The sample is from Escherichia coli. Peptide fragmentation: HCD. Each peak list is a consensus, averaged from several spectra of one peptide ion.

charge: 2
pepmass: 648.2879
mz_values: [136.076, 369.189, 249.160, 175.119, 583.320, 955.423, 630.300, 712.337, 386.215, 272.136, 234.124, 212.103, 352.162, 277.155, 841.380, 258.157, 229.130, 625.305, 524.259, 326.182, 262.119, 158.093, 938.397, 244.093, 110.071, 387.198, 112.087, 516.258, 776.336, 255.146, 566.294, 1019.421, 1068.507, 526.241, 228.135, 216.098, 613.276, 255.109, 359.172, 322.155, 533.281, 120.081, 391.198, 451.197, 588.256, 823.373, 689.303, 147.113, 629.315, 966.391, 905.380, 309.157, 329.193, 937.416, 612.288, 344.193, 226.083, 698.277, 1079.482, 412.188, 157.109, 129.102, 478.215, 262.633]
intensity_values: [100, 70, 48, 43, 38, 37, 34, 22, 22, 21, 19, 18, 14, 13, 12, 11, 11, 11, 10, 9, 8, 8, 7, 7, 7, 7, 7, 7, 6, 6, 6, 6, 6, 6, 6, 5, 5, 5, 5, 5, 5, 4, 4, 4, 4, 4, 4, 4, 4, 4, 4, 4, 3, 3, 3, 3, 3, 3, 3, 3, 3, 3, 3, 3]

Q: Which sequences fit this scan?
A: YLNESTHEM(ox)R (99%)

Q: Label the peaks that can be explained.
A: imm(Y) at 136.076, a2 at 249.160, y1 at 175.119, y8-CH4SO at 955.423, y6-CH4SO at 712.337, b2 at 277.155, y7-CH4SO at 841.380, y2-CH4SO at 258.157, y5-CH4SO at 625.305, y4-CH4SO at 524.259, y1-NH3 at 158.093, imm(H) at 110.071, y3-CH4SO at 387.198, imm(R-NH3) at 112.087, y6 at 776.336, y8 at 1019.421, y9-CH4SO at 1068.507, y2 at 322.155, b3 at 391.198, y3 at 451.197, y4 at 588.256, y5 at 689.303, y7 at 905.380, y1-H2O at 157.109

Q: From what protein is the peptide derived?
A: Fe(3+) dicitrate transport protein FecA (fecA, P13036), residues 443 to 452.

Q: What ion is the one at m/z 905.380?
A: Identity of m/z 905.380: y7 - the last 7 residues (ESTHEMR), charge 1+.

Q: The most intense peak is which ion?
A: The peak at m/z 136.076 comes from imm(Y), that is, the immonium ion of tyrosine.

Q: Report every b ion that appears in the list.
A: b2 and b3.